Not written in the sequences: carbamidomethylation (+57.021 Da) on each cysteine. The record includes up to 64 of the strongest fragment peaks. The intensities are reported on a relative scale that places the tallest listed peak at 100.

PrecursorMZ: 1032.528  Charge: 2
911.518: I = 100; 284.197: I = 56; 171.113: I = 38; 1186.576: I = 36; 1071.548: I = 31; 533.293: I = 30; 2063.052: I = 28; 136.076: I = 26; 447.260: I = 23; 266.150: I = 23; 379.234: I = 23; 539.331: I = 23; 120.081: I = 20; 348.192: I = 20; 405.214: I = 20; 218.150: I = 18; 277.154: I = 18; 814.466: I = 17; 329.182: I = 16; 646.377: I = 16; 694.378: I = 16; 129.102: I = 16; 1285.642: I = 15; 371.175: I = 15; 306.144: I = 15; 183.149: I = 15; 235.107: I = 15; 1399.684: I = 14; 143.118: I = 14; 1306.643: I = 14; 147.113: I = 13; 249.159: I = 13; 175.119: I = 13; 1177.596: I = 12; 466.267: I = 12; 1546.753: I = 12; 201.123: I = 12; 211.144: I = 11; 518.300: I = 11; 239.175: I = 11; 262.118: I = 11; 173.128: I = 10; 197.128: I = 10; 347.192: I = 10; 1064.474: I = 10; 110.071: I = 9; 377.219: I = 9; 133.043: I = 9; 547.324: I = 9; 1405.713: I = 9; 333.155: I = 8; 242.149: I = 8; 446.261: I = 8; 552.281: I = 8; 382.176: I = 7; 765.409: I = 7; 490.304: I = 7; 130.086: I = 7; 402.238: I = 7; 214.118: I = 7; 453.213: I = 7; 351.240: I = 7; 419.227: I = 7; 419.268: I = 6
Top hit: AVIYAFNVDCPPALSVEAK, probability 99%
PTMs: only the fixed ones
Molecular formula: C94H146N22O28S
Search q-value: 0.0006
Neutral mass: 2063.041 Da
Order taken from the database: A1-V2, P12-A13
Annotation: 120.08 immonium F | 129.10 y1-H2O | 130.09 y1-NH3 | 133.04 immonium C(cam) | 136.08 immonium Y | 143.12 a2 | 147.11 y1 | 171.11 b2 | 201.12 y2-NH3 | 214.12 int(NV) | 218.15 y2 | 235.11 int(YA) | 249.16 int(IY-CO) | 262.12 int(FN) | 266.15 int(PPA) | 277.15 int(IY) | 284.20 b3 | 329.18 y3-H2O | 333.16 int(AFN) | 347.19 y3 | 348.19 int(IYA) | 379.23 int(PPAL) | 382.18 int(YAF) | 419.27 a4 | 446.26 y4 | 447.26 b4 | 466.27 int(PPALS) | 490.30 a5 | 518.30 b5 | 533.29 y5 | 646.38 y6 | 814.47 y8 | 911.52 y9 | 1071.55 y10 | 1186.58 y11 | 1285.64 y12 | 1399.68 y13 | 1546.75 y14

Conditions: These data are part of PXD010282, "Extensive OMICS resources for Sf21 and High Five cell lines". Species listed for the study: Spodoptera frugiperda and Trichoplusia ni. Enzyme used for proteolysis: trypsin. Peaks come from MaxQuant's processed lists, in which most multiply charged fragments are given as 1+.